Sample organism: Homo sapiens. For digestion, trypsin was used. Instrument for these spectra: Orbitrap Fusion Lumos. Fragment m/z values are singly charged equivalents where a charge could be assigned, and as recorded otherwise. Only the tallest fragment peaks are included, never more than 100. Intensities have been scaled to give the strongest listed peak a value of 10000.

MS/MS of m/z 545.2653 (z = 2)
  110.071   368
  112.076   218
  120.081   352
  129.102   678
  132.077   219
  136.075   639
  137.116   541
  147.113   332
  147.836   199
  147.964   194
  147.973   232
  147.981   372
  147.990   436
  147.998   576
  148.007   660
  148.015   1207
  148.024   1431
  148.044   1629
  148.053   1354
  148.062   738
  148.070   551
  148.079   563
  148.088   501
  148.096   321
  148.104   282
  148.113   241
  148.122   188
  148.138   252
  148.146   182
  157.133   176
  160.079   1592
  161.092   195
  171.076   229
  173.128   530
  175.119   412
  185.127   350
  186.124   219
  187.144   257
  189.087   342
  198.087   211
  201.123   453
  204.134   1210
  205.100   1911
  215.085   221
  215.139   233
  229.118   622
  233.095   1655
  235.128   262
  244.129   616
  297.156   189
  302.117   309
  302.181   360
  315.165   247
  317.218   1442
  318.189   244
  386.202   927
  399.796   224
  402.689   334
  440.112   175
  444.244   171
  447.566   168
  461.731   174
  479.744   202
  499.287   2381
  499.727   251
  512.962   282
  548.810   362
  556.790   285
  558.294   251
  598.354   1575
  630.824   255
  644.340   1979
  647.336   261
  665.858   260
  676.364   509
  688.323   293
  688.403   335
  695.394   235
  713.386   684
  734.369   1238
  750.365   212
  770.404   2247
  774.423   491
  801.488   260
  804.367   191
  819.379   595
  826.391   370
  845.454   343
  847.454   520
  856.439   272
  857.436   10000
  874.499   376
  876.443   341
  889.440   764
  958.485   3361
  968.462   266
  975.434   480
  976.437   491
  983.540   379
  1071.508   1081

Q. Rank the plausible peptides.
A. MTSGDVLSNR[+10.0083]
ID confidence: 0.99
Other contenders: none found

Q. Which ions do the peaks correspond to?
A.
- y1+, 185.127
- a2+, 205.100
- b2-H2O+, 215.085
- b2+, 233.095
- internal LSN-H2O, 297.156
- b3-H2O+, 302.117
- internal LSN, 315.165
- y3+, 386.202
- y9++, 479.744
- y4+, 499.287
- y5+, 598.354
- y6+, 713.386
- y7+, 770.404
- y8+, 857.436
- y9+, 958.485

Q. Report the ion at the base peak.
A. The peak at m/z 857.436 is y8+: the last 8 residues (SGDVLSNR), charge 1+.